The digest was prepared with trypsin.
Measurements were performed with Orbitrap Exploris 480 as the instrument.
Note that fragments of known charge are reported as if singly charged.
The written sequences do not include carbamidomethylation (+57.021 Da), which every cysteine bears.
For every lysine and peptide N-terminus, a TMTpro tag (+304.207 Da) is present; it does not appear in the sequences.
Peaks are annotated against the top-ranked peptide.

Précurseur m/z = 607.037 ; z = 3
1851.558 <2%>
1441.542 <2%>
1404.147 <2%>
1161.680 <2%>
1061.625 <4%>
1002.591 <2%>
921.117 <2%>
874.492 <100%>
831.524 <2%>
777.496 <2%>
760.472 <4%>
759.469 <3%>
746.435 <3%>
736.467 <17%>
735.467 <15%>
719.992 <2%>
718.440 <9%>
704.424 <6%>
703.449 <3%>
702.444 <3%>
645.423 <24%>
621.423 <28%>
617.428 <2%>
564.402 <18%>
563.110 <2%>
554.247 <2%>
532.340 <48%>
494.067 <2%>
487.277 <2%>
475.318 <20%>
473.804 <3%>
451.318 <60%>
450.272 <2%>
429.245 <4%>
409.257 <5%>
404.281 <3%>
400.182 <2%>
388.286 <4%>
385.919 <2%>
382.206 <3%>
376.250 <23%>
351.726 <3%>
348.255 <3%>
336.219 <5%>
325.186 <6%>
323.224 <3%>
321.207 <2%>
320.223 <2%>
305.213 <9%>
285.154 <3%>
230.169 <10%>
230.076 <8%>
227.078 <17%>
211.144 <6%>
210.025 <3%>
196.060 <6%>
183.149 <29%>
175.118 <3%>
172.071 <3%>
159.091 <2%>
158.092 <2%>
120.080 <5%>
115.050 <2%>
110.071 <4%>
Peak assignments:
- int(GG), 115.050
- int(NG), 172.071
- int(PI-CO), 183.149
- int(PI), 211.144
- int(GGD), 230.076
- int(ING), 285.154
- whole tag, 305.213
- int(PIN), 325.186
- a1+, 348.255
- b1+, 376.250
- int(PING), 382.206
- y1+, 451.318
- b2+, 475.318
- b3+, 532.340
- y2+, 564.402
- a4+, 617.428
- y3+, 621.423
- b4+, 645.423
- b5+, 702.444
- y4-NH3+, 718.440
- y4+, 735.467
- b6+, 759.469
- y5-NH3+, 831.524
- b7+, 874.492
Candidates, best first: {"AVGIGGDPINGLK": 0.99}
Modified residues: only the fixed ones | Chemical formula: C69[13C]14H141N17[15N]4O23 | Share of listed intensity explained: 74% | Bond coverage: 11 of 12 | Observed mass: 1818.089 Da